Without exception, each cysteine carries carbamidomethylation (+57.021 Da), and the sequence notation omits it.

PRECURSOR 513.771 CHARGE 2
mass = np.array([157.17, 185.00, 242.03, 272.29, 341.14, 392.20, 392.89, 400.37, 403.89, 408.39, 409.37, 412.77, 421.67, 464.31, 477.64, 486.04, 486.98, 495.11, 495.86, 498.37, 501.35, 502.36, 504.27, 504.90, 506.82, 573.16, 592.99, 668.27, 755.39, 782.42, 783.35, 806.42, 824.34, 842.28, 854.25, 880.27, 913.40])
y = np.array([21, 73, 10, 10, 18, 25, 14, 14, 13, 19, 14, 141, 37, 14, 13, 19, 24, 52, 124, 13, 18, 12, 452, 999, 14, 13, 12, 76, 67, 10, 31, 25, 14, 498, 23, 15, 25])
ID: LASSYPNFK, probability 99%
Formula: C48H71N11O14; Matched intensity: 65%; Backbone bonds with an ion: 4 of 8; Precursor neutral mass: 1025.527 Da
Ion assignments: 157.17 is a2, 185.00 is b2, 412.77 is y7-H2O++, 421.67 is y7++, 504.90 is precursor-H2O++, 668.27 is y5, 755.39 is y6, 842.28 is y7, 913.40 is y8

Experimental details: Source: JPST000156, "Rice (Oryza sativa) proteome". organism=Oryza sativa. Experimental condition: material: undifferentiated cultured cells; extract: tryptic digest; fraction: IEF fraction 5. Proteolysis: trypsin. Instrument = LTQ Orbitrap. Fragment m/z values are accurate only to about 0.5.